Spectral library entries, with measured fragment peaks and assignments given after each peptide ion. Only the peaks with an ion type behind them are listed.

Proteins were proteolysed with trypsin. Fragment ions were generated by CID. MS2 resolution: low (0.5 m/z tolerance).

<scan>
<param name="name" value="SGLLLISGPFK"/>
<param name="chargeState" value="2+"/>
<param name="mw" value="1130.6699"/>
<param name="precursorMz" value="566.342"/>
<mz_values>448.24 648.34 684.38 761.43 535.24 484.26 597.32 874.52 557.43 762.37 371.18 649.27 258.08 685.40 449.26 666.33 391.18 536.30 485.17 875.53 456.30 343.13 598.32 985.54 494.45 466.29 741.40</mz_values>
<intensity_values>100 82 77 64 57 49 37 32 28 25 21 19 19 18 18 15 14 13 12 12 11 9 9 8 8 8 7</intensity_values>
<ion>"y4" "y6" "b7" "y7" "y5" "b5" "b6" "y8" "parent-18(2+)" "y7+i" "b4" "y6+i" "b3" "b7+i" "y4+i" "b7-18" "y3" "y5+i" "b5+i" "y8+i" "a5" "a4" "b6+i" "b10" "y9(2+)" "b5-18" "b8"</ion>
</scan>
Assignment confidence: high, 99%

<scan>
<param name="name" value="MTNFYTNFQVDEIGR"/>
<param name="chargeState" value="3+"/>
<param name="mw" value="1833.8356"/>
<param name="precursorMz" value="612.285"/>
<mz_values>589.34 688.32 590.22 574.35 623.84 510.37 657.24 689.26 872.35 816.41 539.42 802.52 746.05 482.18 474.25 1147.49 345.17 758.31 671.45 494.21 232.10 1148.46 817.41 658.21</mz_values>
<intensity_values>100 50 37 35 31 29 27 25 23 21 17 17 17 15 14 14 13 12 12 11 11 10 9 9</intensity_values>
<ion>"y5" "y6" "y5+i" "b9(2+)" "b10(2+)" "b8(2+)" "b5" "y6+i" "b7" "y7" "y9(2+)" "b13(2+)" "b12(2+)" "y8(2+)" "y4" "b9" "y3" "b6" "y11(2+)" "b4" "y2" "b9+i" "y7+i" "b5+i"</ion>
</scan>
Assignment confidence: high, 99%